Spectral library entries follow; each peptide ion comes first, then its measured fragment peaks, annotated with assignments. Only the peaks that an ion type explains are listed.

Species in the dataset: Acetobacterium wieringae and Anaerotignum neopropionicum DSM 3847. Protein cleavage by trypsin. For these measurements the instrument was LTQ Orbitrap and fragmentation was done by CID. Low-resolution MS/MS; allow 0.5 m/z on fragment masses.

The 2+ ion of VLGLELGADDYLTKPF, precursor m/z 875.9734
263.06	12	y2
355.22	2	a4
390.96	4	y3
625.38	4	b6
753.16	5	b8
793.22	3	b15^2
983.17	4	b10
998.43	7	y8
1069.34	4	y9
1126.35	17	y10
1146.49	6	b11
1239.53	2	y11
1259.23	9	b12
1360.43	23	b13
1361.42	2	b13 iso1
1481.61	2	y13
1488.49	100	b14
1489.68	12	b14 iso1
Reliability: 95%